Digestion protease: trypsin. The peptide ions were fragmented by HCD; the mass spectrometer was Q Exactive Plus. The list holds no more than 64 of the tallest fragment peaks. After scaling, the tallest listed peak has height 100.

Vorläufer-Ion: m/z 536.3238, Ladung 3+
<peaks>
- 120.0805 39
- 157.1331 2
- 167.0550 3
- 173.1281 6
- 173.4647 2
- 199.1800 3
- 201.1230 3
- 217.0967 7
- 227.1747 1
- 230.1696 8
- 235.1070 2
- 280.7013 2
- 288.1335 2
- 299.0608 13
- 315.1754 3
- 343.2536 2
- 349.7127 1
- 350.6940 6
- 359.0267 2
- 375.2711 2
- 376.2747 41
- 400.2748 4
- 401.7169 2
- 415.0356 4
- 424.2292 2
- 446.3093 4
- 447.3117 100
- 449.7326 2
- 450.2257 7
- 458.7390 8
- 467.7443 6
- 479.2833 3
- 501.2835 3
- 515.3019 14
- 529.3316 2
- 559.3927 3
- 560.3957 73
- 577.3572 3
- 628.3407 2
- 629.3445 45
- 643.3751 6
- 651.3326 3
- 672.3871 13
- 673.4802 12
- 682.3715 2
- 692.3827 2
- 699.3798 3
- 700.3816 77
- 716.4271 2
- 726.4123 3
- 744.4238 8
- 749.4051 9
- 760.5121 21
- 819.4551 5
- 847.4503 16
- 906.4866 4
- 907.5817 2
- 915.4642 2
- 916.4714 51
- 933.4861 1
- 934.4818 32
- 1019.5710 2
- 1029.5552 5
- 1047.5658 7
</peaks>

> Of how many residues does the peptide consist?
11 residues.

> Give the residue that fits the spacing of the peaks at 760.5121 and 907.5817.
The peaks are 147.0696 apart, matching phenylalanine (F) with residue mass 147.0684.

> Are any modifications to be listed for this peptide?
Yes; a TMT 6/10/11-plex tag on the N-terminus and a TMT 6/10/11-plex tag on K11.

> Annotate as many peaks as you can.
y1 at 376.2747, y2 at 447.3117, y3 at 560.3957, y3^2+ at 280.7013, y4 at 673.4802, y5 at 760.5121, y6 at 907.5817, b2 at 400.2748, b3 at 515.3019, b4 at 629.3445, b5 at 700.3816, b6 at 847.4503, b7 at 934.4818, b8 at 1047.5658, b5-18 at 682.3715, b7-18 at 916.4714, b8-18 at 1029.5552, a5 at 672.3871, a6 at 819.4551, a7 at 906.4866, a8 at 1019.5710, int SI-28 at 173.1281, int IL-28 at 199.1800, int SI at 201.1230, int FS-18 at 217.0967, int IL at 227.1747, int FS at 235.1070, imm(F) at 120.0805, whole tag at 230.1696

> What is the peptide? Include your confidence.
[+229.1629]-GLDNAFSILAK[+229.1629] (confidence 0.99)

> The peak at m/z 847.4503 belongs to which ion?
The annotation at m/z 847.4503 is b6, which stands for the first 6 residues (GLDNAF), charge 1+.